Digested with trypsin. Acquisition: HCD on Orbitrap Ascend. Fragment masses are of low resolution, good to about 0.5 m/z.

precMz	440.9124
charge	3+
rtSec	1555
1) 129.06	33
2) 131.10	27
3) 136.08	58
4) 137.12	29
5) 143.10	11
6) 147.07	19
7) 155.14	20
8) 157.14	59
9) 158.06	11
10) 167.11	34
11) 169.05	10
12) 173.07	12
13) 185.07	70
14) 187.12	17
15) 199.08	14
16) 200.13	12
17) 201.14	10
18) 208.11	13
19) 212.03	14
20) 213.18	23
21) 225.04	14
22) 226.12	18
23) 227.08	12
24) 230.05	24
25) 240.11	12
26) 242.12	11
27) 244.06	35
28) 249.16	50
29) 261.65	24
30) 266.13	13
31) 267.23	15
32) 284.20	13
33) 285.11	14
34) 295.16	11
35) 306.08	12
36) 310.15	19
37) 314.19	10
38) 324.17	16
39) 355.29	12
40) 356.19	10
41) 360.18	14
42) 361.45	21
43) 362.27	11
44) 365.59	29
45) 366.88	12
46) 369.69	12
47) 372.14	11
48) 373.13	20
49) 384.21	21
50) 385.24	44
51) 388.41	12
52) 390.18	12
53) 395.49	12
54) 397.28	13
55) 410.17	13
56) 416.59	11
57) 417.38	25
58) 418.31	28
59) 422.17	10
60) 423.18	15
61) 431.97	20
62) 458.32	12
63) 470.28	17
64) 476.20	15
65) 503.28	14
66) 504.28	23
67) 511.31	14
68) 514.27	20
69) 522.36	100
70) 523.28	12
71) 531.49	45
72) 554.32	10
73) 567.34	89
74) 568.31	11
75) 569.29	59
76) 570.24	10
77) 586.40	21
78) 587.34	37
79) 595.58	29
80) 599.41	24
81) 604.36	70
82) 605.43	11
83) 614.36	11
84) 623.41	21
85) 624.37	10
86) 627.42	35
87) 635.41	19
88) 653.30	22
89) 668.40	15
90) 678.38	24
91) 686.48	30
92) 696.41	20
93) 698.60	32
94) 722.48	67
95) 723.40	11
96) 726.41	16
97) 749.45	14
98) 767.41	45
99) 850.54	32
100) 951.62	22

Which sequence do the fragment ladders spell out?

The precursor has m/z 440.9124 and charge 3+, which gives a neutral mass of 1319.715 Da.

y series, C-terminal end first, starting from the mass of water plus a proton (19.018):
y ion 185.07: +166.05 = residues left unassigned
y ion 385.24: +200.17 = tentatively A + E, or L/I + S, or T + V, order unknown
y ion 522.36: +137.12 = H
y ion 635.41: +113.05 = L/I
y ion 722.48: +87.07 = S
y ion 850.54: +128.06 = K/Q
y ion 951.62: +101.08 = T
MH+ exceeds the last y ion by 369.10, corresponding to residues left unassigned

Start at 1.007 (a proton) and follow the b series from the N-terminus:
b2 242.12: +241.11 = tentatively K/Q + L/I, order unknown
b ion 599.41: +357.29 = residues left unassigned
b ion 686.48: +87.07 = S

From b 242.12, y 951.62 and the neutral mass: 127.99 = K/Q

Sequence with mass gaps: (241.11 Da)(K/Q)T(K/Q)SLH(200.17 Da)(166.05 Da). Read L as L or I.

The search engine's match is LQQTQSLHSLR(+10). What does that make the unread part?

LQ weighs 241.143, for the gap of 241.11.
SL weighs 200.116, for the gap of 200.17.
R(+10) weighs 166.109, for the gap of 166.05.
Peptide mass: 1319.719 Da (calculated).

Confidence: confident
Interpreted peaks:
m/z 167.11: y1-H2O
m/z 185.07: y1
m/z 242.12: b2
m/z 385.24: y3
m/z 522.36: y4
m/z 523.28: y4 13C
m/z 569.29: b10++
m/z 599.41: b5
m/z 604.36: y10++
m/z 635.41: y5
m/z 686.48: b6
m/z 722.48: y6
m/z 723.40: y6 13C
m/z 850.54: y7
m/z 951.62: y8